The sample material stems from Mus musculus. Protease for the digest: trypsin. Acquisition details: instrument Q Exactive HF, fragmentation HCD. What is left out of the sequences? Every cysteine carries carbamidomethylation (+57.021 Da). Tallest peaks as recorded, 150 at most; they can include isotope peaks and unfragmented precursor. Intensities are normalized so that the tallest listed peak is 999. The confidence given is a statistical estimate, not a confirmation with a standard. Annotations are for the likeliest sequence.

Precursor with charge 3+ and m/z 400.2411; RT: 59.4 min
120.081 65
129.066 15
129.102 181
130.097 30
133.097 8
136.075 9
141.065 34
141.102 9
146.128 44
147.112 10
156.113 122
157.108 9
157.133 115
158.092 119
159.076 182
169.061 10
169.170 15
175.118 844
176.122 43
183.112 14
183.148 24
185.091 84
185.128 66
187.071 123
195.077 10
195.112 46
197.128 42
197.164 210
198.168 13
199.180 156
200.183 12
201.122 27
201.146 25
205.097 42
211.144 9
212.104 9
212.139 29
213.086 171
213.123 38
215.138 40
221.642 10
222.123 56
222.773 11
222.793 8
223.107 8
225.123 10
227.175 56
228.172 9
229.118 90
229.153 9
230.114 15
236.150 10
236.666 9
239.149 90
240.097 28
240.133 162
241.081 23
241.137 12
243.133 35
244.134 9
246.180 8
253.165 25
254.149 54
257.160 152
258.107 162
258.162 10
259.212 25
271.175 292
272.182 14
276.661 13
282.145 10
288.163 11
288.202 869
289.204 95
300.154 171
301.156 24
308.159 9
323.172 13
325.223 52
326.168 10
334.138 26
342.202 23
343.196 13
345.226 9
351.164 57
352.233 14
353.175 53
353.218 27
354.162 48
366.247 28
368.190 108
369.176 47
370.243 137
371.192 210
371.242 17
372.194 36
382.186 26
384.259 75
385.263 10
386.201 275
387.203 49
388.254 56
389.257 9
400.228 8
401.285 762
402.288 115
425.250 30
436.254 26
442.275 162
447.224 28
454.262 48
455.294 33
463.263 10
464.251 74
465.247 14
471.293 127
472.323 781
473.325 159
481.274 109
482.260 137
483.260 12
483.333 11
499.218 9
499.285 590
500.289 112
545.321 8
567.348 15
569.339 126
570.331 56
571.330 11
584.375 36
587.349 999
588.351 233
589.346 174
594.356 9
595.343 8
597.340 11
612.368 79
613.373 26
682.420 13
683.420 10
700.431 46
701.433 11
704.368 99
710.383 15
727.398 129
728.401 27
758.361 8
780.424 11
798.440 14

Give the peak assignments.
mz,ion
175.118,y1 +R
288.202,y2 +I
201.146,y3^2 +L
472.323,y4 +A
236.666,y4^2
587.349,y5 +D
700.431,y6 +L
257.160,b2 +KQ
386.201,b3 +E
499.285,b4 +L
612.368,b5 +L
727.398,b6 +D
157.108,y1-H2O
158.092,y1-NH3
271.175,y2-NH3
384.259,y3-NH3
455.294,y4-NH3
569.339,y5-H2O
682.420,y6-H2O
342.202,y6-NH3^2
239.149,b2-H2O
240.133,b2-NH3
120.081,b2-H2O^2
368.190,b3-H2O
369.176,b3-NH3
185.091,b3-NH3^2
481.274,b4-H2O
482.260,b4-NH3
594.356,b5-H2O
595.343,b5-NH3
780.424,b7-H2O
471.293,a4
584.375,a5
157.133,int. AL-CO
159.076,int. DA-CO
185.128,int. AL
187.071,int. DA
199.180,int. LL-CO
201.122,int. LD-CO
215.138,int. EL-CO
225.123,int. EL-H2O
227.175,int. LL
229.118,int. LD
230.114,int. QE-CO
240.097,int. QE-H2O
243.133,int. EL
258.107,int. QE
300.154,int. LDA
371.192,int. QEL
176.122,y1 M+1
200.183,int. LL-CO M+1
241.137,b2-NH3 M+1
244.134,int. EL M+1
258.162,b2 M+1
272.182,y2-NH3 M+1
289.204,y2 M+1
301.156,int. LDA M+1
372.194,int. QEL M+1
385.263,y3-NH3 M+1
387.203,b3 M+1
473.325,y4 M+1
483.260,b4-NH3 M+1
500.289,b4 M+1
588.351,y5 M+1
613.373,b5 M+1
683.420,y6-H2O M+1
701.433,y6 M+1
728.401,b6 M+1

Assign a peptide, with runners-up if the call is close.
- KQELLDALIR: firm

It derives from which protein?
X-ray repair cross-complementing protein 6 (Xrcc6, P23475), residues 594 to 603.